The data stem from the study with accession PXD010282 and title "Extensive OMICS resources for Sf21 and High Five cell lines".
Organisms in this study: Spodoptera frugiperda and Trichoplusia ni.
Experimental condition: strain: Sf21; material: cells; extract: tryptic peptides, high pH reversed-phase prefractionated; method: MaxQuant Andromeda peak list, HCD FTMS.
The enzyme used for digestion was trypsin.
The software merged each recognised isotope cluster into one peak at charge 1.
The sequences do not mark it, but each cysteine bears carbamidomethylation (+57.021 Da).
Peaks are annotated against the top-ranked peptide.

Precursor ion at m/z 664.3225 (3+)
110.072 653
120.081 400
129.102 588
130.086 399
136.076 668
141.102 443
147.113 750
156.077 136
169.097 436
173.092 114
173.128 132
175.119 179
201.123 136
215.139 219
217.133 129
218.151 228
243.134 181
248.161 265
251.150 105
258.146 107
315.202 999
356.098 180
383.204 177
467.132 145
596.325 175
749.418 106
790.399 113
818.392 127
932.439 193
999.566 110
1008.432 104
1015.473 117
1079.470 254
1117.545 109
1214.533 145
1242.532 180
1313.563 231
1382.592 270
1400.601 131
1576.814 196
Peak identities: immonium H 110.072, immonium F 120.081, y1-H2O 129.102, y1-NH3 130.086, immonium Y 136.076, a2 141.102, y1 147.113, b2 169.097, y2-NH3 201.123, y2 218.151, internal-LH 251.150, y3 315.202, y7 749.418, a7 790.399, b7 818.392, b8 932.439, b9-CH4SO 1015.473, b9 1079.470, a10 1214.533, b10 1242.532, b11 1313.563, b12-H2O 1382.592, b12 1400.601
Leading candidate: APFHDLHNM[Oxidation]YASYLPAK (confident)
Mods: oxidation on M9
Theoretical neutral mass: 1989.9407 Da
Mass error: +2.5 ppm
Bonds covered: 10 of 16
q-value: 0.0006
Observed mass: 1989.946 Da